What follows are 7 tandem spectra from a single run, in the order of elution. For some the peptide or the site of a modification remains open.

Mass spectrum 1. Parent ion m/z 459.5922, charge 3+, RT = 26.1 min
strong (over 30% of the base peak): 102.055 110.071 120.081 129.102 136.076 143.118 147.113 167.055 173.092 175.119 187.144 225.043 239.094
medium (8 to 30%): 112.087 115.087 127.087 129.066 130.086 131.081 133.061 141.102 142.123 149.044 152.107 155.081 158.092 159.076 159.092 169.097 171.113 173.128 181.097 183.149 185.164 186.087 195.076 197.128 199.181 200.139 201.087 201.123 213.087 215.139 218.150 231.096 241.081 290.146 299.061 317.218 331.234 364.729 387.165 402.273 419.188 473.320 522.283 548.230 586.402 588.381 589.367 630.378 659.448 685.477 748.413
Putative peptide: TGSNFNAVILK[Carbamidomethyl]R
Confidence: 40%
What each peak is: 175.119 y1, 473.320 y3, 586.402 y4, 685.477 y5, 159.076 b2, 158.092 y1-NH3, 131.081 a2, 112.087 Imm-R-NH3, 120.081 Imm-F

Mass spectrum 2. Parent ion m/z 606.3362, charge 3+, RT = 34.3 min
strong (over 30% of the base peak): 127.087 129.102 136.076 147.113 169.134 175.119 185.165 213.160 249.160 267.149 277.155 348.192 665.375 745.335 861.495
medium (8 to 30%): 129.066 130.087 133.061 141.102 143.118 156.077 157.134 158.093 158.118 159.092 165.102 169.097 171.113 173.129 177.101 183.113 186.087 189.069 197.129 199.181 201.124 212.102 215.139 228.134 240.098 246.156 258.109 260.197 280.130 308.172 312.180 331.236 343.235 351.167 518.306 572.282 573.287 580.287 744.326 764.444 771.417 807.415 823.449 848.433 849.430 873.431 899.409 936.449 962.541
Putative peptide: VLEQLSGQTPVFSK[Carbamidomethyl]AR
Confidence: 75%
What each peak is: 175.119 y1, 246.156 y2, 518.306 y4, 665.375 y5, 764.444 y6, 861.495 y7, 962.541 y8, 213.160 b2, 158.093 y1-NH3, 185.165 a2

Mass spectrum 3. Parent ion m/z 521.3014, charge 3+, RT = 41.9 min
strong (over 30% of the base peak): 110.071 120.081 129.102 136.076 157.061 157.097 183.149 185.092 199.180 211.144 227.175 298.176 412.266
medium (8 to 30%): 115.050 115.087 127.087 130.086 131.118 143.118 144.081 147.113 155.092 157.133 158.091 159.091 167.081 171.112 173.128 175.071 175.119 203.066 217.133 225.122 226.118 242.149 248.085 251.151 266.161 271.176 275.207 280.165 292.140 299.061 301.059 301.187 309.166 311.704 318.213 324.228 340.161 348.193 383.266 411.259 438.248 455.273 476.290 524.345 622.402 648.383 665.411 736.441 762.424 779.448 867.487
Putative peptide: not identified

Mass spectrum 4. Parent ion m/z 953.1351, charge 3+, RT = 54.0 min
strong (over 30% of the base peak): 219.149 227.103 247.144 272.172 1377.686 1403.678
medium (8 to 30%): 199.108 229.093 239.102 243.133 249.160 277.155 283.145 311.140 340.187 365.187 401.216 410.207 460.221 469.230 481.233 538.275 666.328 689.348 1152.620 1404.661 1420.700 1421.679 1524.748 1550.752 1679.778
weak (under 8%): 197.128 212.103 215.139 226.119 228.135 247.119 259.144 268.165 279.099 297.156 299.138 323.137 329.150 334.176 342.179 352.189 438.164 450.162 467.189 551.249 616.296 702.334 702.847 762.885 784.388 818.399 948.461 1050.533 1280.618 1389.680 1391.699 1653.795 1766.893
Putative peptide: unidentified

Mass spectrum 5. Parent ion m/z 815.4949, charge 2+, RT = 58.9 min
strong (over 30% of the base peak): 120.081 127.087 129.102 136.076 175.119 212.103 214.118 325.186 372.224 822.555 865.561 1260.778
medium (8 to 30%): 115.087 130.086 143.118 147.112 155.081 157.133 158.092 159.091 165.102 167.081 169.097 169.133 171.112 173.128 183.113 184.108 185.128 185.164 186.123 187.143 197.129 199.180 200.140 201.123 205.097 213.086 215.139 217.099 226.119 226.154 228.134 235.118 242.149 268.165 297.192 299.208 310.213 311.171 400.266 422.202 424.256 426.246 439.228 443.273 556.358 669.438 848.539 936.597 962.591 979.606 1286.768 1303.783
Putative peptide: GGVLPNINPVLLPK[Carbamyl]R
Confidence: 90%
What each peak is: 175.119 y1, 443.273 y3, 556.358 y4, 669.438 y5, 865.561 y7, 979.606 y8, 1303.783 y11, 214.118 b3, 424.256 b5, 158.092 y1-NH3, 426.246 y3-NH3, 848.539 y7-NH3, 1286.768 y11-NH3, 186.123 a3, 310.213 int. VLP, 311.171 int. NPV, 325.186 int. LPN, 439.228 int. PNIN

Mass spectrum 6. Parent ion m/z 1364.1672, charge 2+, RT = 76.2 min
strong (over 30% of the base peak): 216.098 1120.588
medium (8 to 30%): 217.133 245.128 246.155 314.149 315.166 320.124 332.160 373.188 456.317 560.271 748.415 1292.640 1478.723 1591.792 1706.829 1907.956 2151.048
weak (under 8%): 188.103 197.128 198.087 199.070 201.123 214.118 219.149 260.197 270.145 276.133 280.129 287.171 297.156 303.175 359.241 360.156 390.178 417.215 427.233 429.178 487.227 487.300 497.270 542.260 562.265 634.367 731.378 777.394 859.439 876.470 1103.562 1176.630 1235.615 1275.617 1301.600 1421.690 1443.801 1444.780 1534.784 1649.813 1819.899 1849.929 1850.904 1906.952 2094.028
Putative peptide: TNVFDPFSLDLWD[Carbamidomethyl]PFQNFQLAR
Confidence: 75%
What each peak is: 246.155 y2, 359.241 y3, 487.300 y4, 634.367 y5, 748.415 y6, 876.470 y7, 1120.588 y9, 1292.640 y10, 1478.723 y11, 1591.792 y12, 1706.829 y13, 1819.899 y14, 1906.952 y15, 2151.048 y17, 216.098 b2, 315.166 b3, 731.378 y6-NH3, 859.439 y7-NH3, 1103.562 y9-NH3, 1275.617 y10-NH3, 198.087 b2-H2O, 199.070 b2-NH3, 297.156 b3-H2O, 188.103 a2, 287.171 a3, 201.123 int. SL, 214.118 int. NV, 217.133 int. PF-CO, 245.128 int. PF, 276.133 int. FQ, 314.149 int. PFS-H2O, 332.160 int. PFS, 360.156 int. FDP, 373.188 int. PFQ, 390.178 int. FQN, 487.227 int. PFQN, 560.271 int. PFSLD, 1907.956 y15 iso1

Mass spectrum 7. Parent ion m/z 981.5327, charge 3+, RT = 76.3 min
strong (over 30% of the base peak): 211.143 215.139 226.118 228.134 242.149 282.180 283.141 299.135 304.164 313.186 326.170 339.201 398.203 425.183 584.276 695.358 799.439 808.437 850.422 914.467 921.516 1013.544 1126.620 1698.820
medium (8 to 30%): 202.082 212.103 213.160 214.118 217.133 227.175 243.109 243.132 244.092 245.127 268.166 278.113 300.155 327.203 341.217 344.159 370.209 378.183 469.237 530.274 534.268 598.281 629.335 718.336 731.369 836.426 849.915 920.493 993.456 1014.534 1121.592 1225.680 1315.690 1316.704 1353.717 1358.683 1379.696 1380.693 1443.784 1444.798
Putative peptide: AMEIIHLLTDQNPIQVIVDAVVNSGPR
Confidence: 90%
What each peak is: 629.335 y6, 799.439 y8, 914.467 y9, 1013.544 y10, 1126.620 y11, 1225.680 y12, 695.358 b6, 808.437 b7, 921.516 b8, 1379.696 b12, 1380.693 b12 iso1

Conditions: Proteolysis: trypsin. Frag. method: HCD.